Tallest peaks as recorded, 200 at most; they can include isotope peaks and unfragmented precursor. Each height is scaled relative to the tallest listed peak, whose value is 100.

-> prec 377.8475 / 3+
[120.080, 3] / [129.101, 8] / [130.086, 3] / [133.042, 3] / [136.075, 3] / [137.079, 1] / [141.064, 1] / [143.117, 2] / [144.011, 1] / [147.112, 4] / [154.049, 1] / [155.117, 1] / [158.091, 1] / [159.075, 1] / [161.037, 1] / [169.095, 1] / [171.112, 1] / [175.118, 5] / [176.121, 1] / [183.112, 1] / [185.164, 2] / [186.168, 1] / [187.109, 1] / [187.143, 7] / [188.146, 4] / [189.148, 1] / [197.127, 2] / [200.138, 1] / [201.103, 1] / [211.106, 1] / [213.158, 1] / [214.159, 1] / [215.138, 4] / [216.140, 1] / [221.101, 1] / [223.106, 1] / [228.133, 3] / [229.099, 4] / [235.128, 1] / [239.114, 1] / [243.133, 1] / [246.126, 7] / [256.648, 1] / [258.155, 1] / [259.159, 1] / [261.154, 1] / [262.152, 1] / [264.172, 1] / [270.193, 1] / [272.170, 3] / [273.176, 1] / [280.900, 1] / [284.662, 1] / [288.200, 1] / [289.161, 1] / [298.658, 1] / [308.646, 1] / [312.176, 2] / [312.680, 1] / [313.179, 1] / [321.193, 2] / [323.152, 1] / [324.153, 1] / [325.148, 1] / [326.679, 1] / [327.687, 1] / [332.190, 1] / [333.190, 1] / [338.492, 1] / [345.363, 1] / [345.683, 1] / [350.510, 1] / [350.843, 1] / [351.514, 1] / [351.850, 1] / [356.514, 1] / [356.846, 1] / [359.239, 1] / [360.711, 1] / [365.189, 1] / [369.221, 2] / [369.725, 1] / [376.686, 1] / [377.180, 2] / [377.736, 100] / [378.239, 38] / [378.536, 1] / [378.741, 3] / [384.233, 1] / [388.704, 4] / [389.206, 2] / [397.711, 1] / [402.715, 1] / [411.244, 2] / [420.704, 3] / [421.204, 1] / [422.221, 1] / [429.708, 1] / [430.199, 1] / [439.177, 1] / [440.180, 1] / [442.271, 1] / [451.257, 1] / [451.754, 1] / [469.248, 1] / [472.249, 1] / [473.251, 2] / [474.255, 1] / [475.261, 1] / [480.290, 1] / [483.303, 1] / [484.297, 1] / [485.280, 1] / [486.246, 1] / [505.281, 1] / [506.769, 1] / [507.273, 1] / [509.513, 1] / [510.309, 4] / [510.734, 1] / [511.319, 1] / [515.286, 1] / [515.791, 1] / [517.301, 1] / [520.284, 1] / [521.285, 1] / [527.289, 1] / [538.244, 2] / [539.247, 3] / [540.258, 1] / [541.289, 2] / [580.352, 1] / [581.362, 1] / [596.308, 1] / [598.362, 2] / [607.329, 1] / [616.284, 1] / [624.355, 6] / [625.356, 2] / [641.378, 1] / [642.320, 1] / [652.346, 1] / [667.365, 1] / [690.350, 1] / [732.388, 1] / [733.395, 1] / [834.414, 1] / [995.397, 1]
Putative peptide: C(+57.02)IELM(+15.99)HANK, 0.99
Molecular formula: C46H78N14O15S2 | Matched intensity: 12% | Backbone bonds with an ion: 8 of 8
Fragment ions: 129.101 y1-H2O | 246.126 a2 | 147.112 y1 | 420.704 y7-H2O++ | 133.042 a1 | 130.086 y1-NH3 | 421.204 y7-H2O++ 13C | 616.284 y5 | 429.708 y7++ | 469.248 y4 | 397.711 y7-CH4SO++ | 365.189 y6++ | 332.190 y3 | 261.154 y2 | 235.128 y4++ | 486.246 y8++ | 333.190 y6-CH4SO++ | 356.514 parent-CH4SO+++ | 308.646 y5++ | 356.846 parent-CH4SO+++ 13C

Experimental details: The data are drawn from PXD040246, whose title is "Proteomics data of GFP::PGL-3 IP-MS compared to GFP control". This one is from Caenorhabditis elegans. Recorded for this sample: material: embryos; treatment: heat stress (26 °C); extract: GFP-Trap immunoprecipitation. The digesting enzyme was trypsin. Mass spectrometer: Orbitrap Exploris 480. Fragmentation method: HCD.